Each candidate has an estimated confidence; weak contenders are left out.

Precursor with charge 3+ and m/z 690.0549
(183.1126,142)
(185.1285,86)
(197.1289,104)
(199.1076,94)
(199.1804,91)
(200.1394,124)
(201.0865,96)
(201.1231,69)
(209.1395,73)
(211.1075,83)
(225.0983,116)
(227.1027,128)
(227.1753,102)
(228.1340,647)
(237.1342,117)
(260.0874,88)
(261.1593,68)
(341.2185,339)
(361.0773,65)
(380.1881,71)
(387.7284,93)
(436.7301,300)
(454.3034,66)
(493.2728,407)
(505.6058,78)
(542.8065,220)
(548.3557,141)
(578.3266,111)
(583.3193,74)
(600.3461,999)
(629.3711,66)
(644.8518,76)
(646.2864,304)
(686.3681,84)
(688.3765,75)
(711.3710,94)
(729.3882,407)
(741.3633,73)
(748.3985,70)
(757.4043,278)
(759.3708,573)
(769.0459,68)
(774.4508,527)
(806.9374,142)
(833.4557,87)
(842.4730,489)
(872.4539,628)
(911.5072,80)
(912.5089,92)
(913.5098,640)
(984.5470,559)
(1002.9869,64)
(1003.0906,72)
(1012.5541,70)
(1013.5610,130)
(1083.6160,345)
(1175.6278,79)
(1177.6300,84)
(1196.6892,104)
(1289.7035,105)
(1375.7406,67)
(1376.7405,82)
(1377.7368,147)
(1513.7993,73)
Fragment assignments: 600.3461 y5 | 729.3882 y6 +E | 842.4730 y7 +L | 913.5098 y8 +A | 984.5470 y9 +A | 1083.6160 y10 +V | 1196.6892 y11 +I | 646.2864 b7 | 759.3708 b8 +L | 872.4539 b9 +L | 583.3193 y5-NH3 | 711.3710 y6-H2O | 197.1289 b2-CH4SO | 741.3633 b8-H2O | 185.1285 internal AL | 199.1076 internal EP-CO | 199.1804 internal LL-CO | 227.1027 internal EP | 227.1753 internal LL
Shortlist: {"LM[Oxidation]GADAALLIVAALEPSQLR": "highly likely"}
Precursor mass error: +1.5 ppm
Matched intensity: 49%
Protein match: Indole-3-glycerol phosphate synthase (trpC, Q8KBW1)
Residues: 132-151
Order taken from the database: L1-A7, P16-R20

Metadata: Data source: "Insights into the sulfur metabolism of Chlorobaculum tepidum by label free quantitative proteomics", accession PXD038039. Taxonomy: Chlorobaculum tepidum TLS. Experimental condition: material: whole cell lysate; time: 40 hours post incubation. Digestion was done with trypsin. Ion dissociation was performed by HCD.